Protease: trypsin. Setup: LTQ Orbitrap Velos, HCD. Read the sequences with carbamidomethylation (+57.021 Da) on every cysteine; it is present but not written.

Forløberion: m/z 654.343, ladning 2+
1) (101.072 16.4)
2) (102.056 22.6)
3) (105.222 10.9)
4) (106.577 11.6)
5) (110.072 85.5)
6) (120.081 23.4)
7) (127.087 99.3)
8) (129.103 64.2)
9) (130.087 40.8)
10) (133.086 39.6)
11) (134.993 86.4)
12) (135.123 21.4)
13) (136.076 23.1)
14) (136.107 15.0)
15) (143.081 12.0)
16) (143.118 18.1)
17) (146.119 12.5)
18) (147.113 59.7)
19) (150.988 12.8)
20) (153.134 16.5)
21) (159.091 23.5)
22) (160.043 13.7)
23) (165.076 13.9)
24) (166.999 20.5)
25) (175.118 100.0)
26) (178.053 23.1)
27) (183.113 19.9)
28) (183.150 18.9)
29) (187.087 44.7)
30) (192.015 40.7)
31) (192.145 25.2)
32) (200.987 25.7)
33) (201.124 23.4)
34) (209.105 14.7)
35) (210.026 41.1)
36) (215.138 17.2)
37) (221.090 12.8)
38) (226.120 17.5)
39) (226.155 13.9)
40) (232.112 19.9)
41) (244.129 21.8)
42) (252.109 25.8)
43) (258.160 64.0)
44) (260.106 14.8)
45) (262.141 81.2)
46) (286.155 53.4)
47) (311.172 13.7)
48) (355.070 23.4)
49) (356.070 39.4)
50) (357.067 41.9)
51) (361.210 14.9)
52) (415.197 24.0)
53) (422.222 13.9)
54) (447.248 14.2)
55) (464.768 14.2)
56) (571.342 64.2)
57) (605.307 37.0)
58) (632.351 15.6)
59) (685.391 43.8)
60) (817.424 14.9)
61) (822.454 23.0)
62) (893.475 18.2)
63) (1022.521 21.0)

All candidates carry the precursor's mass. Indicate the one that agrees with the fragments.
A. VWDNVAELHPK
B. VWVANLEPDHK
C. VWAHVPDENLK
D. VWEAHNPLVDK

Option D. Matches (b and y ions) = 3 for A, 3 for B, 3 for C and 11 for D.

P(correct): 99%
Labelled peaks: y1 at 147.11 | y2 at 262.14 | y3 at 361.21 | y5 at 571.34 | y6 at 685.39 | y7 at 822.45 | y8 at 893.48 | y8^2 at 447.25 | y9 at 1022.52 | b2 at 286.16 | b3 at 415.20 | y1-H2O at 129.10 | y1-NH3 at 130.09 | y2-H2O at 244.13 | a2 at 258.16 | immonium E at 102.06 | immonium H at 110.07 | immonium W at 159.09